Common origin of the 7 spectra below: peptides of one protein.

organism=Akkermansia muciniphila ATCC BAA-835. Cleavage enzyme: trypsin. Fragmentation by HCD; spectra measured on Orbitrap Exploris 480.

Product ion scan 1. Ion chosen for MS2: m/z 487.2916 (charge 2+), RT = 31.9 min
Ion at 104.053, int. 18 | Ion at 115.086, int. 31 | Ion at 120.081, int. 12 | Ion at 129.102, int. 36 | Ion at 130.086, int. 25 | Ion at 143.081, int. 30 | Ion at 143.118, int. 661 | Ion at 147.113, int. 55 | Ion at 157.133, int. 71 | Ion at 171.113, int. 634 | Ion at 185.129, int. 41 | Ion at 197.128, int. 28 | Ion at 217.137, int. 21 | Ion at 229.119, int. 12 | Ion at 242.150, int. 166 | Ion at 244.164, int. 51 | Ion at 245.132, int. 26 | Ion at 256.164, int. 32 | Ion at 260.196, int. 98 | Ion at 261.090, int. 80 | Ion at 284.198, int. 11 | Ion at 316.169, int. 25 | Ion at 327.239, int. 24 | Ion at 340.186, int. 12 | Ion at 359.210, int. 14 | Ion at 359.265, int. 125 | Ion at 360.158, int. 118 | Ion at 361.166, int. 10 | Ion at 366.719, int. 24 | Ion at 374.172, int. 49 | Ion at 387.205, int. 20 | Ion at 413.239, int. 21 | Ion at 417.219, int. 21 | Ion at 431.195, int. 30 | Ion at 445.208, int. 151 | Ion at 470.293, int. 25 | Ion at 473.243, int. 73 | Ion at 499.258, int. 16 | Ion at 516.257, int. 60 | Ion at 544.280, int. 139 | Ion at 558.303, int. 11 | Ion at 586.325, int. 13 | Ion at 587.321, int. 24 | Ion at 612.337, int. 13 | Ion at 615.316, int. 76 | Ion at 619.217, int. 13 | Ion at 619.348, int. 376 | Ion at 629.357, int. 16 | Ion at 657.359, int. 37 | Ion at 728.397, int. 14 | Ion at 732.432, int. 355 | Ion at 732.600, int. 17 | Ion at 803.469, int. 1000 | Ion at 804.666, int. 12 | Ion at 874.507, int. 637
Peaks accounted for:
y1+ +K	147.113
y2+ +L	260.196
y3+ +V	359.265
y5+ +ME	619.348
y6+ +L	732.432
y6++	366.719
y7+ +A	803.469
y8+ +A	874.507
b2+ +VA	171.113
b3+ +A	242.150
b6+ +LME	615.316
y1-H2O+	129.102
y1-NH3+	130.086
y4-H2O+	470.293
a2+	143.118
a6+	587.321
int AA-CO	115.086
int AA	143.081
int AL-CO	157.133
int AL	185.129
int LM-CO	217.137
int EV	229.119
int LM	245.132
int AAL	256.164
int ME	261.090
int ALM	316.169
int MEV	360.158
int LME	374.172
int AALM	387.205
int ALME	445.208
int LMEV	473.243
Imm-M	104.053
Likeliest peptide: VAALMEVLK
Reliability: high, 99%

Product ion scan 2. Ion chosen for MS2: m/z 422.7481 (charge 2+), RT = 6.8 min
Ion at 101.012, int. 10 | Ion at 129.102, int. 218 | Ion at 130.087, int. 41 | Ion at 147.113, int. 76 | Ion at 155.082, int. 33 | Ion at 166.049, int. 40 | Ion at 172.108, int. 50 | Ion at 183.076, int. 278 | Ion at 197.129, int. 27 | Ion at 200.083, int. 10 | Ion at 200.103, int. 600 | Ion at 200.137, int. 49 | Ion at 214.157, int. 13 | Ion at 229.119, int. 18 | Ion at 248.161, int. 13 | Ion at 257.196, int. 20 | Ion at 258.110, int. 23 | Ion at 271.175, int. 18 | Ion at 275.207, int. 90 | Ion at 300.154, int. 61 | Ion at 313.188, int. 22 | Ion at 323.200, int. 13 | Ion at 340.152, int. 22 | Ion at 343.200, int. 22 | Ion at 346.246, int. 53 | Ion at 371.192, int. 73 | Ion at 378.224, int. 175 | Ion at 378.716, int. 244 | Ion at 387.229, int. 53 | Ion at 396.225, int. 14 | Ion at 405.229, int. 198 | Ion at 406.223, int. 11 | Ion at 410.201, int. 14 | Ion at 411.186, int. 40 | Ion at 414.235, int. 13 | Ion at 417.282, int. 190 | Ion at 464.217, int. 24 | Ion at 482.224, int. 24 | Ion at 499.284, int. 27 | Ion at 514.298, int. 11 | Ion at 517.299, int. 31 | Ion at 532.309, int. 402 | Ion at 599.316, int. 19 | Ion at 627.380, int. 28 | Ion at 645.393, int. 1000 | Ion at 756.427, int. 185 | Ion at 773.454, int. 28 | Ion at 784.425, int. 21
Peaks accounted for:
y1+ +K	147.113
y2+ +K	275.207
y3+ +A	346.246
y4+ +A	417.282
y5+ +D	532.309
y6+ +I	645.393
y6++	323.200
y7+ +Q	773.454
y7++	387.229
b2+ +AQ	200.103
b3+ +I	313.188
y1-H2O+	129.102
y1-NH3+	130.087
y2-H2O+	257.196
y5-H2O+	514.298
y6-H2O+	627.380
y7-NH3+	756.427
y7-H2O++	378.224
y7-NH3++	378.716
b2-NH3+	183.076
b4-H2O+	410.201
b4-NH3+	411.186
b5-NH3+	482.224
a2+	172.108
prec-NH3++	414.235
int ID	229.119
int DAA	258.110
int AAK	271.175
int IDA	300.154
int IDAA	371.192
Likeliest peptide: AQIDAAKK
Reliability: high, 99%

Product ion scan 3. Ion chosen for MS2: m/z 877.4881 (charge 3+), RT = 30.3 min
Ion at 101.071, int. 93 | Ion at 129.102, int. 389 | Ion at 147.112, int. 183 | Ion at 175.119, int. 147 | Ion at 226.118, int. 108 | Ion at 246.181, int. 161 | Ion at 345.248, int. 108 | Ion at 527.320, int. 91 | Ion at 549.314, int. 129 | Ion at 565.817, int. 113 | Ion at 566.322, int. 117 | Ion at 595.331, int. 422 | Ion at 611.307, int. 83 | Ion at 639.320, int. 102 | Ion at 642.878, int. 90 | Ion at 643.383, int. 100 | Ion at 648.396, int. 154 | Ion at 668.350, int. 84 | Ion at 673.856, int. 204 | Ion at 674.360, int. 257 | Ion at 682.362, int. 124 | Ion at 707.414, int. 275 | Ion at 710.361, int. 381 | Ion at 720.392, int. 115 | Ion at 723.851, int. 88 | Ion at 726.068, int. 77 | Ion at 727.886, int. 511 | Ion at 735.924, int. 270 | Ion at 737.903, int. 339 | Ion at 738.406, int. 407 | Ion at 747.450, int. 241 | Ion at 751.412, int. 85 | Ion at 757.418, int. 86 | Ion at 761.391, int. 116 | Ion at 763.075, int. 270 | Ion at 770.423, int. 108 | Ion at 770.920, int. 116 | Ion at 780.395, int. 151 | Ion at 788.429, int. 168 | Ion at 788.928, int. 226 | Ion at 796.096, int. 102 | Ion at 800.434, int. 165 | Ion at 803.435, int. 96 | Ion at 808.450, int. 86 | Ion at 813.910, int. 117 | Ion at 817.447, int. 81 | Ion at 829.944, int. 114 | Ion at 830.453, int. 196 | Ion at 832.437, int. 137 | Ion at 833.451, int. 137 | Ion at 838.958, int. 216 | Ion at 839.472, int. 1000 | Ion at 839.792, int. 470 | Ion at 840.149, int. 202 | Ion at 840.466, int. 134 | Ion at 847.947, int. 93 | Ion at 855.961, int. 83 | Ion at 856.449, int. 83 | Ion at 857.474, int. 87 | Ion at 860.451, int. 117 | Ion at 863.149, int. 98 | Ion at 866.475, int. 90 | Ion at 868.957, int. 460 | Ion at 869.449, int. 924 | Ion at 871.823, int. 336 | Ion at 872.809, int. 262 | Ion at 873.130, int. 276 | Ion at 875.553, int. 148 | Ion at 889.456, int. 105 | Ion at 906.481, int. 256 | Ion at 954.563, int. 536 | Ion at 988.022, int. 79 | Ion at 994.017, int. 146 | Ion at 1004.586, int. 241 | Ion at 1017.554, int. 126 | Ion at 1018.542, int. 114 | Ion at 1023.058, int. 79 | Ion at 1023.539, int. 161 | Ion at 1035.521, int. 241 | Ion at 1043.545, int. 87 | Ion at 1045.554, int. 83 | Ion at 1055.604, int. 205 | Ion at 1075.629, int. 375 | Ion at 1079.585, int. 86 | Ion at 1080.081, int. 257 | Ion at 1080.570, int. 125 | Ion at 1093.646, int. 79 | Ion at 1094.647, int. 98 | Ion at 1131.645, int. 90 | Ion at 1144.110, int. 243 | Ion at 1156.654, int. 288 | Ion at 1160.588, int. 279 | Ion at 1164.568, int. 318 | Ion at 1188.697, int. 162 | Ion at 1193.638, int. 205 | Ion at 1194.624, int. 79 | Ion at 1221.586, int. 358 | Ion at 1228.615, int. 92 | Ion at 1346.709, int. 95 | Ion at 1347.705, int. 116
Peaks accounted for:
y1+ +K	147.112
y2+ +V	246.181
y3+ +V	345.248
y9+	954.563
y10+ +T	1055.604
y11+ +T	1156.654
y12++ +K	642.878
b6+	761.391
b7+ +A	832.437
b8+ +G	889.456
b9+ +K	1017.554
b10++ +L	565.817
b12+ +TD	1346.709
b12++	673.856
b13++ +K	737.903
b14++ +T	788.429
b15++ +T	838.958
b20++	1079.585
y1-H2O+	129.102
b15-H2O++	829.944
b15-NH3++	830.453
prec-NH3+++	871.823
Imm-Q	101.071
b10++ M+1	566.322
y12++ M+1	643.383
b12++ M+1	674.360
b13++ M+1	738.406
b14++ M+1	788.928
b12+ M+1	1347.705
Likeliest peptide: DVRNYLAGKLTDKTTPAEALQVVK
Reliability: high, 99%

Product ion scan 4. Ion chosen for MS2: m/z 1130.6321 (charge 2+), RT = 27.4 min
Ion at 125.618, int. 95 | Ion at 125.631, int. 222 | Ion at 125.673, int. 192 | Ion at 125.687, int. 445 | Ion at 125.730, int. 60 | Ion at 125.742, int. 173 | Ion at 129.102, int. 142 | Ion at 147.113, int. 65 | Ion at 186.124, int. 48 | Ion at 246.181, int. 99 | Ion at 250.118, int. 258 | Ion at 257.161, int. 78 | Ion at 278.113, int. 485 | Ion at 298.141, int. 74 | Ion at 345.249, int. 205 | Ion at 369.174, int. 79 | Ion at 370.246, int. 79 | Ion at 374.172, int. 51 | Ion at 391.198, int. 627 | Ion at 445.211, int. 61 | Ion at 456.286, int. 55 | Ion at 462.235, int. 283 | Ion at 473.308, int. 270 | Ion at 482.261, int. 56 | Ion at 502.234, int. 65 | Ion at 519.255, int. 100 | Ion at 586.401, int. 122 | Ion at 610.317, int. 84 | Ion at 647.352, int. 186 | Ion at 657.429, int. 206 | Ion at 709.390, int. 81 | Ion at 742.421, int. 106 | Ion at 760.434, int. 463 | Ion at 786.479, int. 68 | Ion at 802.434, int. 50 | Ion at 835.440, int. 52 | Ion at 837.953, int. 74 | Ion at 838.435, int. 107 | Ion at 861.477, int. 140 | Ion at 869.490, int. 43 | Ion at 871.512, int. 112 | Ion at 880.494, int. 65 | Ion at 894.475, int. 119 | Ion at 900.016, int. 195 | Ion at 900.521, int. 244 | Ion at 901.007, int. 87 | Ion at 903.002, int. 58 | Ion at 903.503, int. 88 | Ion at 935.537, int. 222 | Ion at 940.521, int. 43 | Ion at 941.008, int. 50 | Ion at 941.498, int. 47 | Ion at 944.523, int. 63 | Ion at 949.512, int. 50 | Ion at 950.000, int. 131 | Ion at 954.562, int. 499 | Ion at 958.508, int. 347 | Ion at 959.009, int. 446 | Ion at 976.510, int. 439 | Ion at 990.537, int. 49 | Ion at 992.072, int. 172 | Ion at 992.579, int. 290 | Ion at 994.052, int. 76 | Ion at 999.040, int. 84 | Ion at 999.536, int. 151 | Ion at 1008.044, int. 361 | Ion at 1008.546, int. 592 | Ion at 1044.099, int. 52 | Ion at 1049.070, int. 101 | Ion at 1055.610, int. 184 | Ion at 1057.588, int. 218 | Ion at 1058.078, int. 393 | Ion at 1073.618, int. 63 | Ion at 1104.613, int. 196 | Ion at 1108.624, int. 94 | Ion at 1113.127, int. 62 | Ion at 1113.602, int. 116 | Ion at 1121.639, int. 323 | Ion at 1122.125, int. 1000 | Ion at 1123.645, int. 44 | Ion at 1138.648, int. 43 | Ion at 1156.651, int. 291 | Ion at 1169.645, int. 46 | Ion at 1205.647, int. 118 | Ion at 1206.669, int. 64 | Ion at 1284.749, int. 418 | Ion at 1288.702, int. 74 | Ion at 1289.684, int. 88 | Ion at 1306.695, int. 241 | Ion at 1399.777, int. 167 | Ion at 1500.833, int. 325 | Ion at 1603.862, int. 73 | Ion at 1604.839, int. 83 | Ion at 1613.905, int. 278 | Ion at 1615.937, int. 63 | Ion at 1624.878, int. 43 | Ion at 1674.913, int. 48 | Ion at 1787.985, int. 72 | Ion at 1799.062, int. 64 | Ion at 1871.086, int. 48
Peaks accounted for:
y1+ +K	147.113
y2+ +V	246.181
y3+ +V	345.249
y4+ +Q	473.308
y5+ +L	586.401
y6+ +A	657.429
y7+ +E	786.479
y9+ +PA	954.562
y10+ +T	1055.610
y11+ +T	1156.651
y12+ +K	1284.749
y13+ +D	1399.777
y14+ +T	1500.833
y15+ +L	1613.905
y16++ +K	871.512
y17++ +G	900.016
y18++ +A	935.537
y19++ +L	992.072
y20++ +Y	1073.618
b2+ +NY	278.113
b3+ +L	391.198
b4+ +A	462.235
b5+ +G	519.255
b6+ +K	647.352
b7+ +L	760.434
b8+ +T	861.477
b9+ +D	976.510
b10+ +K	1104.613
b11+ +T	1205.647
b12+ +T	1306.695
b17++	894.475
b18++ +Q	958.508
b19++ +V	1008.044
b20++ +V	1057.588
y1-H2O+	129.102
y4-NH3+	456.286
y11-H2O+	1138.648
b3-NH3+	374.172
b4-NH3+	445.211
b5-NH3+	502.234
b7-H2O+	742.421
b12-H2O+	1288.702
b12-NH3+	1289.684
b18-H2O++	949.512
b18-NH3++	950.000
b19-H2O++	999.040
b19-NH3++	999.536
b20-NH3++	1049.070
a2+	250.118
prec-H2O++	1121.639
prec-NH3++	1122.125
int GK	186.124
int AGK	257.161
int PAE	298.141
int PAEA	369.174
int LAGK	370.246
int PAEAL	482.261
int PAEALQ	610.317
y17++ M+1	900.521
b18++ M+1	959.009
y19++ M+1	992.579
b19++ M+1	1008.546
Likeliest peptide: NYLAGKLTDKTTPAEALQVVK
Reliability: high, 99%

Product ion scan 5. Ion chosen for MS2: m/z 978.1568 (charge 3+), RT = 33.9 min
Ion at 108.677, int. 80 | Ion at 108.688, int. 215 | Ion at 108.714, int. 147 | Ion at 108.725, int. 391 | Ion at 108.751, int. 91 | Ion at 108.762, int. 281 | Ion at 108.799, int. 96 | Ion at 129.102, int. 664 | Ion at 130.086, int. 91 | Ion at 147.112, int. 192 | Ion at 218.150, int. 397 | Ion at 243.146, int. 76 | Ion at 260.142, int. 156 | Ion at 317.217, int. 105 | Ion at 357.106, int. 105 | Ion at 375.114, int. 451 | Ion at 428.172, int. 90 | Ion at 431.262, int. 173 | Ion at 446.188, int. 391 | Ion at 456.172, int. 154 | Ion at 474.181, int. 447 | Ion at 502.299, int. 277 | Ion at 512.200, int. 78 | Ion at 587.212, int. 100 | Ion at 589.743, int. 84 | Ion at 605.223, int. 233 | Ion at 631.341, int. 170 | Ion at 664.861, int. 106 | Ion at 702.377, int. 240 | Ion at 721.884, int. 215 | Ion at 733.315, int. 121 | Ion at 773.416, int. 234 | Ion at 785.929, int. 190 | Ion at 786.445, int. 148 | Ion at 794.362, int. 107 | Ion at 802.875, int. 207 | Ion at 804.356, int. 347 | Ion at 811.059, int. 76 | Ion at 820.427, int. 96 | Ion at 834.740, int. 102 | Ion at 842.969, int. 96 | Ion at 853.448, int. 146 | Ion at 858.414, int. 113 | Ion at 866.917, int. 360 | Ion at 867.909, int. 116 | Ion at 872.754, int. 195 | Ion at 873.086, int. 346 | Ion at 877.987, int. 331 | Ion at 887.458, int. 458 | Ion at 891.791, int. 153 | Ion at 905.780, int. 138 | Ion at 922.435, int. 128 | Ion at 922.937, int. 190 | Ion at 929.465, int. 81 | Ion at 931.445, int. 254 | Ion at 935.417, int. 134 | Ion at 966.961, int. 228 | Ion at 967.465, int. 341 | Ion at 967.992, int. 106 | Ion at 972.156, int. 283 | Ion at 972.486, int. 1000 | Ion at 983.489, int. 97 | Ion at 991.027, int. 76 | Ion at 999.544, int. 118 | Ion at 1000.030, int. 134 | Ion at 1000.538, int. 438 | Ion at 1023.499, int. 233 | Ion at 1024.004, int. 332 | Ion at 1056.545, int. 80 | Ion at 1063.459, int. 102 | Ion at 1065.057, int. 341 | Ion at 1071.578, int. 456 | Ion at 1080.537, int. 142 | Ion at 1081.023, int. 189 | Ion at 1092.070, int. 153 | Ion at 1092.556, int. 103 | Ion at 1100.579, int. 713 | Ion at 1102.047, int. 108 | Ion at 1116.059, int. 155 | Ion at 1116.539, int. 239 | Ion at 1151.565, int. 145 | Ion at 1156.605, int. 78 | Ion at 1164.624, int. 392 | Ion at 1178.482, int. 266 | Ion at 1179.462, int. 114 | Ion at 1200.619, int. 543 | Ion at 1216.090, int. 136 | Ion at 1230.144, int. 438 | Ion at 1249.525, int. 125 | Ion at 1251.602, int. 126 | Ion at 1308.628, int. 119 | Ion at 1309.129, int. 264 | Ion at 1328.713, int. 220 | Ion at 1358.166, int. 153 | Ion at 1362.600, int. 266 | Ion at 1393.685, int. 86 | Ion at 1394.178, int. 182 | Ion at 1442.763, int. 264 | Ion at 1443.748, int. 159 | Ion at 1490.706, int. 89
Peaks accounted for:
y1+ +K	147.112
y2+ +A	218.150
y3+ +V	317.217
y4+ +N	431.262
y5+ +A	502.299
y6+ +E	631.341
y7+ +A	702.377
y8+ +A	773.416
y9+ +N	887.458
y10+ +L	1000.538
y11+ +A	1071.578
y12+ +E	1200.619
y13+ +K	1328.713
y13++	664.861
y14+ +N	1442.763
y14++	721.884
y15++ +K	785.929
y17++ +AL	877.987
y19++ +QD	999.544
y20++ +M	1065.057
y21++ +A	1100.579
y22++ +K	1164.624
y23++ +M	1230.144
y25+++ +DV	891.791
b4+	375.114
b5+ +V	474.181
b6+ +M	605.223
b7+ +K	733.315
b8+ +A	804.356
b10+ +MQ	1063.459
b11+ +D	1178.482
b11++	589.743
b12+ +A	1249.525
b13+ +L	1362.600
b14+ +K	1490.706
b15++ +N	802.875
b16++ +K	866.917
b17++ +E	931.445
b18++ +A	966.961
b19++ +L	1023.499
b20++ +N	1080.537
b21++ +A	1116.059
b22++ +A	1151.565
b23++ +E	1216.090
b24++ +A	1251.602
b25++ +N	1308.628
b26++ +V	1358.166
b27++ +A	1393.685
y1-H2O+	129.102
y1-NH3+	130.086
y19-NH3++	991.027
y20-NH3++	1056.545
y21-NH3++	1092.070
b4-H2O+	357.106
b5-H2O+	456.172
b6-H2O+	587.212
b15-NH3++	794.362
b16-NH3++	858.414
b17-H2O++	922.435
b17-NH3++	922.937
a5+	446.188
prec-H2O+++	972.156
prec-NH3+++	972.486
int KN	243.146
int MK	260.142
b18++ M+1	967.465
b19++ M+1	1024.004
b25++ M+1	1309.129
b27++ M+1	1394.178
Likeliest peptide: SGDDVMKAMQDALKNKEALNAAEANVAK
Reliability: high, 99%

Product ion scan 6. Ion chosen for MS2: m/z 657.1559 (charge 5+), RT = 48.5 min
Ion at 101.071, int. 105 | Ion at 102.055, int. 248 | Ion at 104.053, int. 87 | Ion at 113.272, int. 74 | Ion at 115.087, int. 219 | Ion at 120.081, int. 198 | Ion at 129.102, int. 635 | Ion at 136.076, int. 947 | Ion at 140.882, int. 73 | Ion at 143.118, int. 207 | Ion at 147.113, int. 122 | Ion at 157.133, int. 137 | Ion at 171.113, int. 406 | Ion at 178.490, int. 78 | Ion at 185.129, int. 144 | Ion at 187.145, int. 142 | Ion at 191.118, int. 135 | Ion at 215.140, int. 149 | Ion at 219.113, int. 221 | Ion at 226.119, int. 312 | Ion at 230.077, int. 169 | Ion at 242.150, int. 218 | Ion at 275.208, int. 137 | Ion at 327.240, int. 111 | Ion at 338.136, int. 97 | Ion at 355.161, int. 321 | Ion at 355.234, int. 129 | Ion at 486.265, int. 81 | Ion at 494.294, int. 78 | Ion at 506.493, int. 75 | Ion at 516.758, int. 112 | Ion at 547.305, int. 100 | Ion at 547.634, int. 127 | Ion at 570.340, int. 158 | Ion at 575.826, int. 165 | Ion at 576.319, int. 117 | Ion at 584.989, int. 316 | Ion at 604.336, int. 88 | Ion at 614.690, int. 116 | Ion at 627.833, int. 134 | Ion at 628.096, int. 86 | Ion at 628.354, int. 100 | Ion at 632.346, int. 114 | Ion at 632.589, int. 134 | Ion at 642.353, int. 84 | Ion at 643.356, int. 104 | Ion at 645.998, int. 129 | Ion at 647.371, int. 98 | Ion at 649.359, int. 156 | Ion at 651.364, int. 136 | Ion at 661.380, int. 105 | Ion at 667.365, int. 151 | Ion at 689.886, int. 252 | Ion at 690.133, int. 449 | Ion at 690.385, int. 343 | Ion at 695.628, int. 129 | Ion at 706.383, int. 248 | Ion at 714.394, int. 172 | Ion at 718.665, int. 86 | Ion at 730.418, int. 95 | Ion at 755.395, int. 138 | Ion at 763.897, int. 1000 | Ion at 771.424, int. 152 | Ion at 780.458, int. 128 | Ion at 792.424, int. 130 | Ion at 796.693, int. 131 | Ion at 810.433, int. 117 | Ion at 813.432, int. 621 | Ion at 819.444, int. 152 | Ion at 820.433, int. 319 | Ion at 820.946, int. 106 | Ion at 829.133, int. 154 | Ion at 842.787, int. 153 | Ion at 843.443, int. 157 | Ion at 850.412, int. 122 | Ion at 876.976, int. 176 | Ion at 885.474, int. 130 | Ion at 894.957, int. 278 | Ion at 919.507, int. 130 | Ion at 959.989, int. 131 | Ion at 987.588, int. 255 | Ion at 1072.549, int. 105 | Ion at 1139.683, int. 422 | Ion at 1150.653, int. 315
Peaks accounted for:
y1+ +K	147.113
y2+ +K	275.208
y9+	987.588
y9++	494.294
y10+ +Y	1150.653
y10++	575.826
y11++ +F	649.359
y12++ +N	706.383
y13++ +D	763.897
y14++ +V	813.432
y15++ +Y	894.957
b2+ +VA	171.113
b3+ +A	242.150
b4+ +L	355.234
b7+ +MEV	714.394
b11+	1139.683
b11++	570.340
y1-H2O+	129.102
b15-NH3++	820.433
a2+	143.118
a4+	327.240
int AL-CO	157.133
int AL	185.129
int PQ	226.119
int DN	230.077
int PQE	355.161
Imm-Q	101.071
Imm-E	102.055
Imm-M	104.053
Imm-F	120.081
Imm-Y	136.076
Likeliest peptide: VAALMEVLKLAPQEYVDNFYGDVKAEIKK
Reliability: high, 99%

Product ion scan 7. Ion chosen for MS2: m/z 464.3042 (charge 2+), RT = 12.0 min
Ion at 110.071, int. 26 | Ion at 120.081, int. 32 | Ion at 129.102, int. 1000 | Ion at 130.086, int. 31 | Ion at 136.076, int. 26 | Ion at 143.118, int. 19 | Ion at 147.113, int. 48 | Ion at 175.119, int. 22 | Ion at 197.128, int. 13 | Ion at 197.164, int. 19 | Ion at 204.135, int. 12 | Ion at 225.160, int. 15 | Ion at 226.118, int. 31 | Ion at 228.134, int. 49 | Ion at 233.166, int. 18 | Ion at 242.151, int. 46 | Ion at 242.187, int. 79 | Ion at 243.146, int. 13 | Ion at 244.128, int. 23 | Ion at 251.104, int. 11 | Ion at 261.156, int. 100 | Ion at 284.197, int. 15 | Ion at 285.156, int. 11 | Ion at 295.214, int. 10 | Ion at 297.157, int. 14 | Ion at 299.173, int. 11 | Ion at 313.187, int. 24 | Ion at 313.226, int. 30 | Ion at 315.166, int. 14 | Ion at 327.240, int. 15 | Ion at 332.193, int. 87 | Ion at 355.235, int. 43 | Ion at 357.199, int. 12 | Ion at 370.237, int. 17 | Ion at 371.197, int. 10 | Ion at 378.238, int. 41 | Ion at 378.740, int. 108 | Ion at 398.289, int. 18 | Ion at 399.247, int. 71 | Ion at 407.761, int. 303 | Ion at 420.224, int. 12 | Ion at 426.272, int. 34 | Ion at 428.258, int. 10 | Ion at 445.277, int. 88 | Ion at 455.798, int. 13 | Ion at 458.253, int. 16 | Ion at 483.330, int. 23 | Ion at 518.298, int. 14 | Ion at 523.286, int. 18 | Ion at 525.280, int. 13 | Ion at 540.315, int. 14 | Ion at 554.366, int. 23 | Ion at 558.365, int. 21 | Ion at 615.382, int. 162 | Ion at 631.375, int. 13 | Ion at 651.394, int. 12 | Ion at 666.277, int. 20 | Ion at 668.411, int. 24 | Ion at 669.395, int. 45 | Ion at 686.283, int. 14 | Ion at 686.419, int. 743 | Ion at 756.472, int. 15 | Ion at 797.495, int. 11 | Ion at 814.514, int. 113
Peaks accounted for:
y1+ +K	147.113
y2+ +N	261.156
y3+ +A	332.193
y4+ +L	445.277
y5+ +I	558.365
y6+ +G	615.382
y7+ +A	686.419
y8+ +K	814.514
y8++	407.761
b2+ +IK	242.187
b3+ +A	313.226
b5+ +GI	483.330
y1-H2O+	129.102
y1-NH3+	130.086
y2-H2O+	243.146
y2-NH3+	244.128
y3-NH3+	315.166
y7-NH3+	669.395
y8-NH3+	797.495
y8-NH3++	399.247
b2-NH3+	225.160
b3-H2O+	295.214
b5-H2O++	233.166
int AGI	242.151
int GIL	284.197
int LAN	299.173
int AGIL	355.235
Likeliest peptide: IKAGILANK
Reliability: high, 99%

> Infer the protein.
Thioredoxin domain (Amuc_0147, B2ULU7).

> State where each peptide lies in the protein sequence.
SGDDVMKAMQDALKNKEALNAAEANVAK (129-156), VAALMEVLK (164-172), VAALMEVLKLAPQEYVDNFYGDVKAEIKK (164-192), DVRNYLAGKLTDKTTPAEALQVVK (217-240), NYLAGKLTDKTTPAEALQVVK (220-240), IKAGILANK (297-305), AQIDAAKK (310-317).

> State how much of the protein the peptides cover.
98 of 321 amino acid residues (31%).